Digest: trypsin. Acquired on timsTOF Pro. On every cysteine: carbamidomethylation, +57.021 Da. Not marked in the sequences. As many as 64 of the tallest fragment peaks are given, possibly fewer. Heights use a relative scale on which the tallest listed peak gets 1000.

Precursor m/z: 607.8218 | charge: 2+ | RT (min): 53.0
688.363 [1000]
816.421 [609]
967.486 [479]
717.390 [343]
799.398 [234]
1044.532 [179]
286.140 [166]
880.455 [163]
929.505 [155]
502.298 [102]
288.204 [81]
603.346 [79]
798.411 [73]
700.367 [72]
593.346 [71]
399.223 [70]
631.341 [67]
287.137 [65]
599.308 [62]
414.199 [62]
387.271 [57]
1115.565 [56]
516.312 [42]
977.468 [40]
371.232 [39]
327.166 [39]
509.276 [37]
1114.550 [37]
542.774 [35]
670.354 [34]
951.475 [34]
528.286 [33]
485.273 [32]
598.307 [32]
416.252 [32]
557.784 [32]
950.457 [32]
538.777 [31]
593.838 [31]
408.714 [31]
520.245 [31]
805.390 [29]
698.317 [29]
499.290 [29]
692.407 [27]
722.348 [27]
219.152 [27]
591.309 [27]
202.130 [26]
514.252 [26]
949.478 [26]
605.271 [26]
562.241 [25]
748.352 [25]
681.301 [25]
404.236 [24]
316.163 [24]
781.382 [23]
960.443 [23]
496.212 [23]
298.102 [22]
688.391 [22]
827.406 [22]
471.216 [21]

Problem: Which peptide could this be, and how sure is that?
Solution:
  GLDLQGEDVLR: near certain

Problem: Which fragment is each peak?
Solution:
* 286.140 = b3
* 288.204 = y2
* 387.271 = y3
* 399.223 = b4
* 408.714 = y7 2+
* 414.199 = internal DLQG
* 485.273 = y4-NH3
* 502.298 = y4
* 509.276 = b5-H2O
* 514.252 = y9-NH3 2+
* 599.308 = p-NH3 2+
* 631.341 = y5
* 670.354 = y6-H2O
* 688.363 = y6
* 798.411 = y7-H2O
* 799.398 = y7-NH3
* 816.421 = y7
* 929.505 = y8
* 1044.532 = y9

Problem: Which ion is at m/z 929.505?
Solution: m/z 929.505 is identified as y8, representing the last 8 residues (LQGEDVLR), charge 1+.

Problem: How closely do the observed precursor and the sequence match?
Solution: m/z calculated: 607.8224. Resulting error: -1.0 ppm.

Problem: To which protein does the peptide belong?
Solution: Cullin family profile domain-containing protein (EDS130_LOCUS20964, A0A814QGW9, Adineta ricciae), residues 136 to 146; it is shared, with other genes numbering 4.

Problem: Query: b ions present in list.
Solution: b3 and b4.